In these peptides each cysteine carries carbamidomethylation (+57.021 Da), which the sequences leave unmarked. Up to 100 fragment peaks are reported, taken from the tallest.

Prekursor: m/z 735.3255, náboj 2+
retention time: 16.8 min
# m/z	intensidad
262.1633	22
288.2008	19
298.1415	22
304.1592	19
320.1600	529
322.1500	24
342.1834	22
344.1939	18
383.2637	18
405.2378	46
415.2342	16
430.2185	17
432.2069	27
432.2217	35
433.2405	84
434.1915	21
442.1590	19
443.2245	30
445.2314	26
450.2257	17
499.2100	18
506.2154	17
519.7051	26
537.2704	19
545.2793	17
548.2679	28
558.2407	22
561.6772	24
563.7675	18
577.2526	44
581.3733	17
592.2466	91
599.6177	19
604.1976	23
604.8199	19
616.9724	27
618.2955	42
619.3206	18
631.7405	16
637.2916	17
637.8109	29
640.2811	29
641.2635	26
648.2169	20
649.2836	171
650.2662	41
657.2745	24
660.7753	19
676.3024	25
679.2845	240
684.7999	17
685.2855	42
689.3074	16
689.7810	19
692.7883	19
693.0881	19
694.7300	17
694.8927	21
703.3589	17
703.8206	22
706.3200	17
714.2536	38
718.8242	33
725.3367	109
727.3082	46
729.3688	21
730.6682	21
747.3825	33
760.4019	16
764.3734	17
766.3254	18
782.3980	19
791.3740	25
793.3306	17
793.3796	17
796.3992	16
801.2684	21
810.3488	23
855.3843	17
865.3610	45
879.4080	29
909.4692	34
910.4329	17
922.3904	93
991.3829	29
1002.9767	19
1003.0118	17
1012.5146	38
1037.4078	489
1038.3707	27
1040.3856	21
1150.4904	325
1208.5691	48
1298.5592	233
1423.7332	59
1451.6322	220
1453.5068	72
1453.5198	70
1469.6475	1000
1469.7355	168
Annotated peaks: y2 +ER (304.16), y3 +Q (432.22), y4 +C (592.25), y5 +S (679.28), y6 +W (865.36), y7 +G (922.39), y8 +N[+0.9840] (1037.41), y9 +L (1150.49), y10(2+) +F (649.28), y11(2+) +A (684.80), b3 +TAF (320.16), b4 +L (433.24), b5 +N[+0.9840] (548.27), b7 +GW (791.37), y10-18(2+) (640.28), y11-17(2+) (676.30), b4-18 (415.23), prec (1469.65)
Leading candidate: TAFLN[+0.9840]GWSCQER (99%)
Monoisotopic mass: 1468.6405 Da
Matched intensity: 55%
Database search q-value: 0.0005
Source protein: Lipoprotein (Amuc_0481, B2UNU9)
Protein positions: 124-135
Protein's organism: Akkermansia muciniphila
Neutral mass: 1468.636 Da

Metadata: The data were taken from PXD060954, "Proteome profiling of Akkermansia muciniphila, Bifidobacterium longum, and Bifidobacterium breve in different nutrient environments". Source organism: Akkermansia muciniphila ATCC BAA-835. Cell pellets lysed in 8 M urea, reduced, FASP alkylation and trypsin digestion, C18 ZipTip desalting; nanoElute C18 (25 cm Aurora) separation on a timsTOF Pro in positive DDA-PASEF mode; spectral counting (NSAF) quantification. Experimental condition: strain: ATCC BAA-835; treatment: monoculture; medium: BHI base medium; material: cell pellet; time: 24 h. Enzyme used for proteolysis: trypsin. MS instrument: timsTOF Pro.